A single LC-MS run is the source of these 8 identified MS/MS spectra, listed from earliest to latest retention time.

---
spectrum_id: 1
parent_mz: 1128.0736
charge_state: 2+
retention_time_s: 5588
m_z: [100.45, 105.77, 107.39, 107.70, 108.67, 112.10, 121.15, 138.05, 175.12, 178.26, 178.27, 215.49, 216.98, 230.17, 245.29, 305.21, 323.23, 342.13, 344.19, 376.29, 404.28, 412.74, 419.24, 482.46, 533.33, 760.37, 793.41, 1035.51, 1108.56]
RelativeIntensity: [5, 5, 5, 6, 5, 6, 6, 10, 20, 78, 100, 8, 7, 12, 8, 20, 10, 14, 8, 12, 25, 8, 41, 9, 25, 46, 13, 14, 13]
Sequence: (tmtpro)-VEMENQIYAIPEDIMR - 90%
Assigned peaks: 175.12 [y1+]; 305.21 [whole tag]; 342.13 [internal-PED]; 376.29 [a1+]; 404.28 [b1+]; 419.24 [y3+]; 533.33 [b2+]; 760.37 [y6+]; 793.41 [b4+]; 1035.51 [b6+]

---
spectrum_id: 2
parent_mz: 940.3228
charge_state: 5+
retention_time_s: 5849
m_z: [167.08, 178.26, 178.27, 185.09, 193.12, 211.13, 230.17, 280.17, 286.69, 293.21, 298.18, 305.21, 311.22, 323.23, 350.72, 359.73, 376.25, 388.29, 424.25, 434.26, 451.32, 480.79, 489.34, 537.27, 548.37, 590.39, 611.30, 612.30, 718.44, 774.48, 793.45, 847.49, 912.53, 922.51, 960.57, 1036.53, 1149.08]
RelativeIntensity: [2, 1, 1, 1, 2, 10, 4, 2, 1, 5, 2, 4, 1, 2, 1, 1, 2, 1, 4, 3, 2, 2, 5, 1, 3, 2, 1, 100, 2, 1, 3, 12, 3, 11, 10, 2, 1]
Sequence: (tmtpro)-AITQELPSLLGSIGLGK(tmtpro)NPGAPNC(cam)DK(tmtpro)TGC(cam)GETPK(tmtpro) - 90%
Assigned peaks: 280.17 [internal-LPS-H2O]; 298.18 [internal-LPS]; 305.21 [whole tag]; 376.25 [b1+]; 451.32 [y1+]; 489.34 [b2+]; 548.37 [y2+]; 590.39 [b3+]; 718.44 [b4+]; 793.45 [y9++]; 847.49 [b5+]; 960.57 [b6+]; 1036.53 [y13++]; 1149.08 [y16++]

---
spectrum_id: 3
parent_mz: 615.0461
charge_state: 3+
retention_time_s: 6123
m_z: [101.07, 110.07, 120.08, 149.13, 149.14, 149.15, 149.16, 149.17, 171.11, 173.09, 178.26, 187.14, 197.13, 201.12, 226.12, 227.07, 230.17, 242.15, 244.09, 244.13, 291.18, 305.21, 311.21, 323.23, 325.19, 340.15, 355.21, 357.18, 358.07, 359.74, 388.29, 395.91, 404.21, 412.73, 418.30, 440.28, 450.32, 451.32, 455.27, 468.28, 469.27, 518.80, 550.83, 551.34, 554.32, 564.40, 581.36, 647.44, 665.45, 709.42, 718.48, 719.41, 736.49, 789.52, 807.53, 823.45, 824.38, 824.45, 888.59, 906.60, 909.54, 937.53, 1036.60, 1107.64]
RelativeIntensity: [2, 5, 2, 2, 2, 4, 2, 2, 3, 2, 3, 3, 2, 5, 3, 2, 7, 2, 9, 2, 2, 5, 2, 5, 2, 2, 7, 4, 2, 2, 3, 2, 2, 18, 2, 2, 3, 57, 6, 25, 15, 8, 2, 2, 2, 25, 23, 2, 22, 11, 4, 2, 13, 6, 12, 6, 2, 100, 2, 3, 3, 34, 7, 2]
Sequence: (tmtpro)-YIQDIVAATLK(tmtpro) - 99%
Assigned peaks: 101.07 [Imm-Q]; 171.11 [internal-VA]; 173.09 [internal-AT]; 226.12 [internal-AAT-H2O]; 242.15 [internal-IQ]; 244.09 [internal-QD]; 244.13 [internal-AAT]; 305.21 [whole tag]; 357.18 [internal-IQD]; 359.74 [y4-H2O++]; 440.28 [a1+]; 451.32 [y1+]; 468.28 [b1+]; 564.40 [y2+]; 581.36 [b2+]; 647.44 [y3-H2O+]; 665.45 [y3+]; 709.42 [b3+]; 718.48 [y4-H2O+]; 736.49 [y4+]; 789.52 [y5-H2O+]; 807.53 [y5+]; 824.45 [b4+]; 888.59 [y6-H2O+]; 906.60 [y6+]; 909.54 [a5+]; 937.53 [b5+]; 1036.60 [b6+]; 1107.64 [b7+]

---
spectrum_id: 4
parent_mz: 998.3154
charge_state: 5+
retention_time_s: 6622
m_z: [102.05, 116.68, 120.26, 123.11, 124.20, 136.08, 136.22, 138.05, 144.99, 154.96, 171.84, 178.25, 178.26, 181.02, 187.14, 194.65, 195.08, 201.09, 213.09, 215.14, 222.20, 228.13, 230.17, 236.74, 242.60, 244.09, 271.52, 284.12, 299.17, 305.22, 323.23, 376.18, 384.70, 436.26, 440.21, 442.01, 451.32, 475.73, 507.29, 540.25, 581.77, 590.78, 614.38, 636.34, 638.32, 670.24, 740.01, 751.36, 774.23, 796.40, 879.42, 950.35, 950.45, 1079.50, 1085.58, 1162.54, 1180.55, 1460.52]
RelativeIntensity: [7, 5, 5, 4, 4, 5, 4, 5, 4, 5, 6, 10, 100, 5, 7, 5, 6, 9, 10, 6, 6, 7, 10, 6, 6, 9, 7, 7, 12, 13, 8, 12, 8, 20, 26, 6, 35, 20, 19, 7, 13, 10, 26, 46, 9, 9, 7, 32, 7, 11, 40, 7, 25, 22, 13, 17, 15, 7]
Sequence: (tmtpro)-MAEDQAETIANLIEEC(cam)GGLEK(tmtpro)IEQLQNHENEDIYK(tmtpro) - 90%
Assigned peaks: 102.05 [Imm-E]; 136.08 [Imm-Y]; 187.14 [internal-TI-CO]; 201.09 [internal-AE]; 215.14 [internal-TI]; 228.13 [internal-NL]; 244.09 [internal-DQ]; 299.17 [internal-IAN]; 305.22 [whole tag]; 436.26 [b1+]; 451.32 [y1+]; 507.29 [b2+]; 614.38 [y2+]; 636.34 [b3+]; 751.36 [b4+]; 879.42 [b5+]; 950.45 [b6+]; 1079.50 [b7+]; 1085.58 [y6+]; 1162.54 [b8-H2O+]; 1180.55 [b8+]

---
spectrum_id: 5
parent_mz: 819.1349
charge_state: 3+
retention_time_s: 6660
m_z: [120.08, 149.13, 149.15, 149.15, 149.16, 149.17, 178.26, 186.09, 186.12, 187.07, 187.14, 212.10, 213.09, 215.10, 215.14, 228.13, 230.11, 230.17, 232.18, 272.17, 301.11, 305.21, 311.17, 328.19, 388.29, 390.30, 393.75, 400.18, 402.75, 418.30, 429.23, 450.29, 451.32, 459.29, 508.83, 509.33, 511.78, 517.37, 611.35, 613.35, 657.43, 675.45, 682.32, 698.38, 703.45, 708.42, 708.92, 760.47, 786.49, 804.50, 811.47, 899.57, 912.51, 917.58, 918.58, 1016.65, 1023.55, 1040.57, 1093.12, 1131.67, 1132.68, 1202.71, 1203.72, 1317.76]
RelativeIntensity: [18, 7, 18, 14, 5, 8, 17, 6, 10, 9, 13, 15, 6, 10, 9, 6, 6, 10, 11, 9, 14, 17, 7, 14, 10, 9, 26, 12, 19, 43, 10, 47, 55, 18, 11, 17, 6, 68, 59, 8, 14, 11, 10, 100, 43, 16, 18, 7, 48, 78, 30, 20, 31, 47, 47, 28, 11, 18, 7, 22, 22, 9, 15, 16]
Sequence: (tmtpro)-LVWTLVDANVQTLSC(cam)K(tmtpro) - 99%
Assigned peaks: 186.09 [internal-AN]; 187.07 [internal-DA]; 187.14 [internal-TL-CO]; 212.10 [internal-QT-H2O]; 215.10 [internal-VD]; 215.14 [internal-TL]; 228.13 [internal-VQ]; 230.11 [internal-QT]; 301.11 [internal-DAN]; 305.21 [whole tag]; 328.19 [internal-LVD]; 390.30 [a1+]; 400.18 [internal-VDAN]; 418.30 [b1+]; 429.23 [internal-TLVD]; 451.32 [y1+]; 511.78 [y6-H2O++]; 517.37 [b2+]; 611.35 [y2+]; 698.38 [y3+]; 703.45 [b3+]; 786.49 [b4-H2O+]; 804.50 [b4+]; 811.47 [y4+]; 899.57 [b5-H2O+]; 912.51 [y5+]; 917.58 [b5+]; 918.58 [b5+ 13C]; 1016.65 [b6+]; 1023.55 [y6-NH3+]; 1040.57 [y6+]; 1131.67 [b7+]; 1132.68 [b7+ 13C]; 1202.71 [b8+]

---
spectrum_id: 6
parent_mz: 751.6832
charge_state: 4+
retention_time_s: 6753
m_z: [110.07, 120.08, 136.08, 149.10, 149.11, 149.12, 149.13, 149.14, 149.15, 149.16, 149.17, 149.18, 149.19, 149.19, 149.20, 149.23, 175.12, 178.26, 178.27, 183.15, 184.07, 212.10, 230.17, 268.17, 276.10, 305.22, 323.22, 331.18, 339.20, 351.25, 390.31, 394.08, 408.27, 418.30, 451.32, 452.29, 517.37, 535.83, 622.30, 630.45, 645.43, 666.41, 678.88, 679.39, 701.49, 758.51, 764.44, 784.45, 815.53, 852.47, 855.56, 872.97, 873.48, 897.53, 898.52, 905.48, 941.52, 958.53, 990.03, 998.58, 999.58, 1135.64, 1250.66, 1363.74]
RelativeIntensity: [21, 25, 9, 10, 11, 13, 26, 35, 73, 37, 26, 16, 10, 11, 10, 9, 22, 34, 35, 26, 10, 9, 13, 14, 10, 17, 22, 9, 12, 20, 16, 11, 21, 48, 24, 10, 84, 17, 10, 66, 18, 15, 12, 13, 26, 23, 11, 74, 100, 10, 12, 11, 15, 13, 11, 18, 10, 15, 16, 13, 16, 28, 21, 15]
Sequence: (tmtpro)-LVLAGGPLGIM(ox)QAVLDHTIPYLHVR - 99%
Assigned peaks: 110.07 [Imm-H]; 136.08 [Imm-Y]; 175.12 [y1+]; 212.10 [internal-GGP]; 268.17 [internal-GPL]; 276.10 [internal-M(ox)Q]; 305.22 [whole tag]; 390.31 [a1+]; 418.30 [b1+]; 517.37 [b2+]; 630.45 [b3+]; 701.49 [b4+]; 758.51 [b5+]; 784.45 [y6+]; 815.53 [b6+]; 897.53 [y7+]; 990.03 [y17++]; 998.58 [y8+]; 999.58 [y8+ 13C]; 1135.64 [y9+]; 1250.66 [y10+]; 1363.74 [y11+]

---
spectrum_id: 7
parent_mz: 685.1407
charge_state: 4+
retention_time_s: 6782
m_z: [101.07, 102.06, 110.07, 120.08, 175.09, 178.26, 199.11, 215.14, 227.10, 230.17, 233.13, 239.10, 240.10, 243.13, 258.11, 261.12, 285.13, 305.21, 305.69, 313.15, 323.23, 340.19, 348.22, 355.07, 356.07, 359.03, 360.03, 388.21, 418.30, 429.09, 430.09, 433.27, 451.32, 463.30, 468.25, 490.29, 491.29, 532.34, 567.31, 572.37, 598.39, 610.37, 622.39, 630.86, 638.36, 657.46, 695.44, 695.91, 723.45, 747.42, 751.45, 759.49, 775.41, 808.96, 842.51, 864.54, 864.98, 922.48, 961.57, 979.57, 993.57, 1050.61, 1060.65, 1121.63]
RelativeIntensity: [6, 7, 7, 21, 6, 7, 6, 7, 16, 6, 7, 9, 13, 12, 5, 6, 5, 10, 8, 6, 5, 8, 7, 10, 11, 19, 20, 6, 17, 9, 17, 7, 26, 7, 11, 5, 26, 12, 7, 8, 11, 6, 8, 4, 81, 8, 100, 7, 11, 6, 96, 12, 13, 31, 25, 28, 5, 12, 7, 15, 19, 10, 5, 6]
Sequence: (tmtpro)-WFLLEQPEIQVAHFPFK(tmtpro) - 99%
Assigned peaks: 101.07 [Imm-Q]; 102.06 [Imm-E]; 110.07 [Imm-H]; 120.08 [Imm-F]; 199.11 [internal-PE-CO]; 215.14 [internal-LE-CO]; 227.10 [internal-PE]; 240.10 [internal-EQ-H2O]; 243.13 [internal-LE]; 258.11 [internal-EQ]; 285.13 [internal-HF]; 305.21 [whole tag]; 340.19 [internal-PEI]; 348.22 [y3++]; 451.32 [y1+]; 463.30 [a1+]; 468.25 [internal-LEQP]; 490.29 [y5++]; 491.29 [b1+]; 567.31 [internal-PEIQV]; 598.39 [y2+]; 610.37 [a2+]; 630.86 [y8-NH3++]; 638.36 [b2+]; 695.44 [y3+]; 695.91 [y9++]; 723.45 [a3+]; 751.45 [b3+]; 808.96 [y11++]; 842.51 [y4+]; 979.57 [y5+]; 993.57 [b5+]; 1050.61 [y6+]; 1121.63 [b6+]

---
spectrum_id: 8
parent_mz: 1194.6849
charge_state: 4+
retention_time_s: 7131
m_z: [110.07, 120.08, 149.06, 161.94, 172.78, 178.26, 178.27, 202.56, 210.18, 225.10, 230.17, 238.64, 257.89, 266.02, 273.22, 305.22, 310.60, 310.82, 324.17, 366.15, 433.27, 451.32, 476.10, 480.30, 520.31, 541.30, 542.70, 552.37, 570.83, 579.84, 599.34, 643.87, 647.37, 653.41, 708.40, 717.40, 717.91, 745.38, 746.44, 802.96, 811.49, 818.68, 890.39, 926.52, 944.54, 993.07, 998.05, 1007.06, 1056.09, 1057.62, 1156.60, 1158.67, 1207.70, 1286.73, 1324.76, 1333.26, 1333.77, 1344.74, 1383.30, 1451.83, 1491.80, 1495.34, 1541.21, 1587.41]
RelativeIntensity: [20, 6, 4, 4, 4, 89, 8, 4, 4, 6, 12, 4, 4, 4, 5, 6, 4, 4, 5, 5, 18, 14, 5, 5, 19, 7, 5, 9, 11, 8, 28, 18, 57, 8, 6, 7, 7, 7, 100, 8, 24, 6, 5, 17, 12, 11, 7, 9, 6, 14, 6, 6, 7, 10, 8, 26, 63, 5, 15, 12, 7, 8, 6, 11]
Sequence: (tmtpro)-QVDVPTLTGAFGILASHVPTLQVLRPGLVVVHTEDGTTTK(tmtpro) - 90%
Assigned peaks: 110.07 [Imm-H]; 120.08 [Imm-F]; 225.10 [internal-SH]; 305.22 [whole tag]; 324.17 [internal-SHV]; 433.27 [b1+]; 451.32 [y1+]; 541.30 [internal-PTLTGA]; 552.37 [y2+]; 647.37 [b3+]; 653.41 [y3+]; 746.44 [b4+]; 811.49 [y5+]; 926.52 [y6+]; 944.54 [b6+]; 998.05 [b17-NH3++]; 1056.09 [b18++]; 1057.62 [b7+]; 1156.60 [y8+]; 1158.67 [b8+]; 1286.73 [b10+]; 1324.76 [y22-NH3++]; 1333.26 [y22++]; 1333.77 [y22++ 13C]; 1491.80 [y11+]

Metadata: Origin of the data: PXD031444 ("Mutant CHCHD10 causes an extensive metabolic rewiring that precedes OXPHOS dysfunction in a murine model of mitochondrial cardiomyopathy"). Taxon: Mus musculus. Experimental condition: material: heart. The peptides come from proteins digested with trypsin. The peptide ions were fragmented by HCD; the mass spectrometer was Orbitrap Fusion Lumos.